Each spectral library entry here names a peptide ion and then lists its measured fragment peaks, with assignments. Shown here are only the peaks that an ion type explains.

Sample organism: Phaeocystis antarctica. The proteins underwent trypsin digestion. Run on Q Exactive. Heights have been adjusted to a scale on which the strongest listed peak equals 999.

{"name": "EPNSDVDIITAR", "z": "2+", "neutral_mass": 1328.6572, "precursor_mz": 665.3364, "peak_mz": [102.055,158.092,175.119,209.092,246.155,323.133,347.203,460.285,525.192,573.370,688.398,787.465,902.491], "i": [272,201,999,494,267,544,501,456,177,519,858,228,228], "ann": ["a(1)","y(1)-NH3","y(1)","b(2)-H2O","y(2)","b(3)-H2O","y(3)","y(4)","b(5)-H2O","y(5)","y(6)","y(7)","y(8)"]}
Chance of being right: 0.99

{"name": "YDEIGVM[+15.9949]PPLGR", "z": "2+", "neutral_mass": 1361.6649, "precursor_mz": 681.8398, "peak_mz": [102.055,136.076,175.119,215.139,232.140,243.133,245.076,251.102,279.097,304.131,358.160,380.145,390.127,408.140,415.181,442.276,522.305,539.329,622.366,686.364,721.433,778.456,785.432,842.454,891.541,955.536,1020.584], "i": [97,865,99,112,65,47,227,363,999,57,72,77,54,603,46,102,112,936,205,355,86,748,104,647,183,109,73], "ann": ["immonium E","immonium Y","y(1)","internal EI-CO","y(2)","internal EI","internal DE","a(2)","b(2)","internal GVM[+15.9949]","internal DEI","a(3)","b(3)-H2O","b(3)","internal DEIG","y(4)","y(5)-NH3","y(5)","y(6)-CH4SO","y(6)","y(7)-CH4SO","y(8)-CH4SO","y(7)","y(8)","y(9)-CH4SO","y(9)","y(10)-CH4SO"]}
Chance of being right: 0.99